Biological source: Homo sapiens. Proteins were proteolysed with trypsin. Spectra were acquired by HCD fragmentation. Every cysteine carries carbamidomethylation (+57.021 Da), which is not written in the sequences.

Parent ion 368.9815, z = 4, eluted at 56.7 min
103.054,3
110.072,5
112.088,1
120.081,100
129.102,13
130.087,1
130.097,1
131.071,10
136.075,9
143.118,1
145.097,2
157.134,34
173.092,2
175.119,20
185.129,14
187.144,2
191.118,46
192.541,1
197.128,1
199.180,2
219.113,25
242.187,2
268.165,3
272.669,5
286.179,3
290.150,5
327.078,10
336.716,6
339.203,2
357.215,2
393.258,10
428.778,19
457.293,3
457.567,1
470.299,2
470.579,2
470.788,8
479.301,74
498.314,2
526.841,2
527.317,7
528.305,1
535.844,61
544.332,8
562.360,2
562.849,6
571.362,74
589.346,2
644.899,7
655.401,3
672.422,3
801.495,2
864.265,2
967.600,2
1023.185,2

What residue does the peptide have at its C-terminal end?
R = arginine.

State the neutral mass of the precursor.
A neutral mass of 1471.897 Da follows from (m/z − 1.00728) × 4.

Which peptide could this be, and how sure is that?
{"IAFAITAIKGVGRR": "99%"}

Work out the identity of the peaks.
112.088 -> immonium R-NH3, 120.081 -> immonium F, 130.087 -> y3^3+, 145.097 -> int(TA-CO), 157.134 -> a2, 173.092 -> int(TA), 175.119 -> y1, 185.129 -> b2, 191.118 -> int(AF-CO), 219.113 -> int(AF), 242.187 -> int(IK), 268.165 -> int(AIT-H2O), 272.669 -> y5^2+, 286.179 -> int(AIT), 290.150 -> int(AFA), 336.716 -> y6^2+, 357.215 -> int(AITA), 393.258 -> y7^2+, 428.778 -> y8^2+, 470.299 -> y9-H2O^2+, 470.788 -> y9-NH3^2+, 479.301 -> y9^2+, 498.314 -> b5-H2O, 526.841 -> y10-H2O^2+, 535.844 -> y10^2+, 544.332 -> y5, 562.360 -> y11-H2O^2+, 562.849 -> b12-H2O^2+, 571.362 -> y11^2+, 644.899 -> y12^2+, 655.401 -> y6-NH3, 672.422 -> y6, 801.495 -> b8

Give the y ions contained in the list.
y1, y3, y5, y6, y7, y8, y9, y10, y11 and y12.

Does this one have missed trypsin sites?
2 skipped, after K9 and R13.